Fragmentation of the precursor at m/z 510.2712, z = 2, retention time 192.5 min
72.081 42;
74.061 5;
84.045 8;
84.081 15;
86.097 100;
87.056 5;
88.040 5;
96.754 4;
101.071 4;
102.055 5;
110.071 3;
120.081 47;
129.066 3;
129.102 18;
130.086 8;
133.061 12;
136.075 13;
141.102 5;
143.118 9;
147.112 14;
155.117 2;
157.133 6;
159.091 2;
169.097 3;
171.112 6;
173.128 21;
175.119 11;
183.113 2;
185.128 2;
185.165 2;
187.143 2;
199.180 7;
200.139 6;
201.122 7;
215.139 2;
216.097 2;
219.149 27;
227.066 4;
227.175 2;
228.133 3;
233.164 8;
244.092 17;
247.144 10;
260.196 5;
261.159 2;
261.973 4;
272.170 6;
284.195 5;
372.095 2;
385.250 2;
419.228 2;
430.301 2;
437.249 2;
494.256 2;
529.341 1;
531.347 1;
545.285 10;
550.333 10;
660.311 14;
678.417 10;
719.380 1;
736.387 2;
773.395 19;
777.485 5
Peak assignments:
  72.081 imm(V)
  86.097 imm(L/I)
  88.040 imm(D)
  120.081 imm(F)
  175.119 y1
  219.149 a2
  233.164 int(FL-CO)
  247.144 b2
  261.159 int(FL)
  272.170 y2
  385.250 y3
  545.285 y4
  660.311 y5
  773.395 y6
ID: VFLDC[Carbamidomethyl]LPR
Confidence: 99%
Other contenders: none close
PTMs: carbamidomethylation on C5
Theoretical neutral mass: 1018.5270 Da
Precursor error: +0.8 ppm
Matched intensity: 52%
Source protein: Rab-GAP TBC domain-containing protein (TRIADDRAFT_53568, B3RPK0)
Neutral mass: 1018.528 Da
Stretches of unproven order: V1-F2
Probable second peptide in the scan: DQVFTAVLK, charge 2, m/z 510.79; its peaks: y1 147.112, b2 244.092, y2 260.196, y4 430.301, y5 531.347, y6 678.417, y7 777.485

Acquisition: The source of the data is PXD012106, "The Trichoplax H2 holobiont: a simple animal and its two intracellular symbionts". Sample source (organism): Trichoplax sp. H2. The sample: material: whole animals. The enzyme used for digestion was trypsin. Instrument and fragmentation method: Q Exactive, HCD.